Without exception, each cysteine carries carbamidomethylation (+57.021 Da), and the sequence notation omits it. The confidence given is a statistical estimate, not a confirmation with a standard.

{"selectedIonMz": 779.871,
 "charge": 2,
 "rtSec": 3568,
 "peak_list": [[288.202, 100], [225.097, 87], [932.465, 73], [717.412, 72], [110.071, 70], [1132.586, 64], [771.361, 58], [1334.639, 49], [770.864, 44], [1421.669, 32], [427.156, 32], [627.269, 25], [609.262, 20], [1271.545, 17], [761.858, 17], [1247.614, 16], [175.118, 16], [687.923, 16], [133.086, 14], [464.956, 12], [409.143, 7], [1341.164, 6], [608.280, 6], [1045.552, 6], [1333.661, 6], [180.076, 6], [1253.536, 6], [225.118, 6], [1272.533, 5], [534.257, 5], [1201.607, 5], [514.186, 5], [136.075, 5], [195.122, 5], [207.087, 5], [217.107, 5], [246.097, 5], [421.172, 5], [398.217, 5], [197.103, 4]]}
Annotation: y1 +R at 175.12, y2 +L at 288.20, y8 at 932.47, y9 +L at 1045.55, y10 +S at 1132.59, y11 +N(deam) at 1247.61, y12 +S at 1334.64, y13 +S at 1421.67, b2 +HS at 225.10, b4 +SN(deam) at 427.16, b5 +S at 514.19, b6 +L at 627.27, b12 at 1271.55, b2-H2O at 207.09, b4-H2O at 409.14, b6-H2O at 609.26, b12-H2O at 1253.54, a2 at 197.10, prec-H2O++ at 770.86, prec-NH3++ at 771.36, Imm-H at 110.07
Top candidate: HSSN(deam)SLPGLMMDLR
Match probability: 99%
Modified residues: deamidation on N4
Chemical formula: C64H107N19O22S2
Matched intensity: 78%
Bond coverage: 8 of 13
Protein: Vacuolar protein sorting-associated protein 45 (VPS45, Q9NRW7)
Protein's organism: Homo sapiens

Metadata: The sample was obtained from Homo sapiens. Digestion was done with trypsin. MS/MS fragmentation: HCD.